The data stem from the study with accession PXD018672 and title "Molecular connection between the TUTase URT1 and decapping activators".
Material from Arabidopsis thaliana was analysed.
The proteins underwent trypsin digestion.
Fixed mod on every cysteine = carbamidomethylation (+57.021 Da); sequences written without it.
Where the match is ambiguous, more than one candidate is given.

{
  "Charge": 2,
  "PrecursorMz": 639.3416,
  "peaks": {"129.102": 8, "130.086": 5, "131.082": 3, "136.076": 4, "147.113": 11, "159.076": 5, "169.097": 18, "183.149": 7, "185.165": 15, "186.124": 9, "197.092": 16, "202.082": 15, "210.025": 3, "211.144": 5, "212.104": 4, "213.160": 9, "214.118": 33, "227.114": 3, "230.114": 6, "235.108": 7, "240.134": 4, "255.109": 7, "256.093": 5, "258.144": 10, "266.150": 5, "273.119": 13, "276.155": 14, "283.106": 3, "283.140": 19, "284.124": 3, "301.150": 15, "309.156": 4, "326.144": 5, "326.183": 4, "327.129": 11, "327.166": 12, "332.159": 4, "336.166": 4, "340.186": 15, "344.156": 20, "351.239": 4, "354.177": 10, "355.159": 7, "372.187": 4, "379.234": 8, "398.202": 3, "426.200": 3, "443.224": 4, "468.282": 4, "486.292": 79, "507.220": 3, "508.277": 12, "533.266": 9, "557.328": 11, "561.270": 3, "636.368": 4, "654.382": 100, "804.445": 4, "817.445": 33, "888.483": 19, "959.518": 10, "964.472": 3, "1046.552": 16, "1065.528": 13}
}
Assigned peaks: 129.10 y1-H2O, 130.09 y1-NH3, 147.11 y1, 185.17 a2, 213.16 b2, 533.27 y9^2+, 804.45 y7, 964.47 y8, 1065.53 y9
Putative peptide: LVTCEADKTIK (confidence 90%)
Mods: only the fixed ones; Mass error: -0.8 ppm; Explained intensity: 11%; Bonds covered: 4 of 10; Neutral mass: 1276.669 Da